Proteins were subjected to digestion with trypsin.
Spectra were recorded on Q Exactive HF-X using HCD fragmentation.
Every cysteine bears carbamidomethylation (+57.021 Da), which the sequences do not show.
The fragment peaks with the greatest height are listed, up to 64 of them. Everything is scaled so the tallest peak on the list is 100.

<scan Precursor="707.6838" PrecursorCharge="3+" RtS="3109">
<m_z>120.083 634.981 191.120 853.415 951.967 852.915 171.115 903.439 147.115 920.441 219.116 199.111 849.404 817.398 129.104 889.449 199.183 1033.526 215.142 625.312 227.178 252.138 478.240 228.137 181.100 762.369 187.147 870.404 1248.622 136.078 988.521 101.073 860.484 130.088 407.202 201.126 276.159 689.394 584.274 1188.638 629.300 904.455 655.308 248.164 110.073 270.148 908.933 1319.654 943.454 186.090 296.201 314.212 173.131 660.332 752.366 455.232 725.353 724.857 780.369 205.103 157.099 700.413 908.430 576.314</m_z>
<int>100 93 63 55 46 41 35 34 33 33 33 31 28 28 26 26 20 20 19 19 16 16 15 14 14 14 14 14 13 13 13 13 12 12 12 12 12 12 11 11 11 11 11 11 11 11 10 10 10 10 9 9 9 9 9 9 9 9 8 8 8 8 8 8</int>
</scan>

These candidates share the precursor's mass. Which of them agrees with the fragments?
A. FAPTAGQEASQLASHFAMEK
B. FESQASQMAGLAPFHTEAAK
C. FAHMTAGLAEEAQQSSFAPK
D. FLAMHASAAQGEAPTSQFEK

A
How many b and y ions match? 18 for A, 1 for B, 3 for C and 2 for D.

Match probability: 0.99
Marked peaks: 147.115 (y1 +K), 276.159 (y2 +E), 407.202 (y3 +M), 478.240 (y4 +A), 625.312 (y5 +F), 762.369 (y6 +H), 849.404 (y7 +S), 920.441 (y8 +A), 1033.526 (y9 +L), 1248.622 (y11 +SQ), 1319.654 (y12 +A), 660.332 (y12(2+)), 724.857 (y13(2+) +E), 817.398 (y15(2+) +GQ), 852.915 (y16(2+) +A), 903.439 (y17(2+) +T), 951.967 (y18(2+) +P), 634.981 (y18(3+)), 219.116 (b2 +FA), 129.104 (y1-H2O), 130.088 (y1-NH3), 780.369 (y14-NH3(2+)), 943.454 (y18-NH3(2+)), 191.120 (a2), 171.115 (int(PT-CO)), 181.100 (int(PT-H2O)), 186.090 (int(GQ)), 199.111 (int(PT)), 252.138 (int(APT-H2O)), 270.148 (int(APT)), 455.232 (int(PTAGQ)), 584.274 (int(PTAGQE)), 101.073 (imm(Q)), 110.073 (imm(H)), 120.083 (imm(F)), 725.353 (y13(2+)+i), 853.415 (y16(2+)+i)